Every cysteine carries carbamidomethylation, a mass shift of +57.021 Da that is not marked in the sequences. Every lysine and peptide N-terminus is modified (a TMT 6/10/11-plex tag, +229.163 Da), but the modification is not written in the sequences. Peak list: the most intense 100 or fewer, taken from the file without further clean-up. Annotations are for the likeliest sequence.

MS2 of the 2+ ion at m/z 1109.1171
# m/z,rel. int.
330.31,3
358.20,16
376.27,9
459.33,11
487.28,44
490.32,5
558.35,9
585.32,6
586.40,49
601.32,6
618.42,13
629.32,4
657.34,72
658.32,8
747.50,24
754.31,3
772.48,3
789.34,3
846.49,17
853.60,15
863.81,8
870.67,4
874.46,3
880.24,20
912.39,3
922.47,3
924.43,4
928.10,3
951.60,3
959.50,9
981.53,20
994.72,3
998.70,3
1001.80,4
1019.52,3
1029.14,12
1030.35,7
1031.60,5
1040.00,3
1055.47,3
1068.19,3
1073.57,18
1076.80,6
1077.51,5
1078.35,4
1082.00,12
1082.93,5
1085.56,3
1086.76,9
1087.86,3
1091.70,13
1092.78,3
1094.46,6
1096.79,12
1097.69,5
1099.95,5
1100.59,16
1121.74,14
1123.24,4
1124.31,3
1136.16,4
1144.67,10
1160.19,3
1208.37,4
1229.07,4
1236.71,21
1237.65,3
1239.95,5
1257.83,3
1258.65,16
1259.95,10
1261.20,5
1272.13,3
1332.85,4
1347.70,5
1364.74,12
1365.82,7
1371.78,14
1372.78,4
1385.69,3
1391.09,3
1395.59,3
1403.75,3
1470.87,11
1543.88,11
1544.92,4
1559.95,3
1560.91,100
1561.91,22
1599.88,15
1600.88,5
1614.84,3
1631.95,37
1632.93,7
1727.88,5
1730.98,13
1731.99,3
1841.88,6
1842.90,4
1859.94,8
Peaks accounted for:
330.31 → a1
358.20 → b1
376.27 → y1
459.33 → a2
487.28 → b2
490.32 → y2
558.35 → a3
586.40 → b3
601.32 → y3-NH3
618.42 → y3
629.32 → a4
657.34 → b4
658.32 → b4 iso1
747.50 → y4
754.31 → b5
846.49 → y5
853.60 → b6
959.50 → y6
981.53 → b7
1073.57 → y7
1144.67 → b8
1236.71 → y8
1237.65 → y8 iso1
1258.65 → b9
1347.70 → y9-NH3
1364.74 → y9
1365.82 → y9 iso1
1371.78 → b10
1372.78 → b10 iso1
1470.87 → b11
1543.88 → y11-NH3
1544.92 → y11-NH3 iso1
1560.91 → y11
1561.91 → y11 iso1
1599.88 → b12
1600.88 → b12 iso1
1614.84 → y12-NH3
1631.95 → y12
1632.93 → y12 iso1
1727.88 → b13
1730.98 → y13
1731.99 → y13 iso1
1859.94 → y14
Proposed peptide: QEVAPVQYNIVEQNK
Chance of being right: 99%
Explained intensity: 69%
Backbone bonds with an ion: 14 of 14
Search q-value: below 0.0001
From protein: Roundabout homolog 1 (ROBO1, Q9Y6N7)
Residues: 1107-1121
Protein's organism: Homo sapiens
Measured neutral mass: 2216.220 Da
Order not shown by the fragments: none

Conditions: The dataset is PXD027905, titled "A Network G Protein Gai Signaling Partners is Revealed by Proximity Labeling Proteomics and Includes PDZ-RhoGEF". Organism(s): Homo sapiens. Digestion was done with trypsin. Tandem mass spectra were obtained on Orbitrap Fusion by means of CID fragmentation. Expect fragment mass errors of up to 0.5 m/z.